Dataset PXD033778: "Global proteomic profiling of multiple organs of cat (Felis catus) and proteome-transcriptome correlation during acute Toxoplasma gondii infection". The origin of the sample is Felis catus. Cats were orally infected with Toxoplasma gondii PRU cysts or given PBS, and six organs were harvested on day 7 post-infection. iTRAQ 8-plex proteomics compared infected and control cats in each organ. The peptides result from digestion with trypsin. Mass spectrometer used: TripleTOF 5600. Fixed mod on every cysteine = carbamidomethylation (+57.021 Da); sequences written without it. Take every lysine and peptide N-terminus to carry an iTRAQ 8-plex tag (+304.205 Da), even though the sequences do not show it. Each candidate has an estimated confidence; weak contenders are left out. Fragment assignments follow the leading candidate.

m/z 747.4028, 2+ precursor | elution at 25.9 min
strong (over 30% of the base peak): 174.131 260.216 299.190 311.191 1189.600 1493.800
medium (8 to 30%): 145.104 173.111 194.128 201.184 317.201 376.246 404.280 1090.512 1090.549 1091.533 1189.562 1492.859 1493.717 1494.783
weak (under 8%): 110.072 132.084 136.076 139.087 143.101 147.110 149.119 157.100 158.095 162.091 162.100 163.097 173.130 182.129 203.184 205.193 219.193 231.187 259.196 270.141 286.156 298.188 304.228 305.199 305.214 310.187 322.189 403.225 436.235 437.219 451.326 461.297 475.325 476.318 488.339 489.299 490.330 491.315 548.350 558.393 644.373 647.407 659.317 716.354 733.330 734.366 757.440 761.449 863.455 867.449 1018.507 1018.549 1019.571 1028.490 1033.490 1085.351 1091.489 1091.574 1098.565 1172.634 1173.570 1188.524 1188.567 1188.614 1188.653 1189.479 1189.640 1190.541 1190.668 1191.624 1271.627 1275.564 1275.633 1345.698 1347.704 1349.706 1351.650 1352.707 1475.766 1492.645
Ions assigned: 1493.800 = parent, 404.280 = b1, 1090.512 = y10, 1033.490 = y9, 322.189 = y2, 436.235 = y3, 761.449 = b5, 305.214 = tag ion, 158.095 = y1-NH3, 461.297 = b2, 1172.634 = b9, 647.407 = b4
Best candidate: VGSVNPAENFR
How sure: 90%
Close rivals: none in contention
Modified residues: only the fixed ones
Calculated monoisotopic mass: 1492.7941 Da
Explained intensity: 17%
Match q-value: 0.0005
Taxon: Felis catus
Precursor neutral mass: 1492.791 Da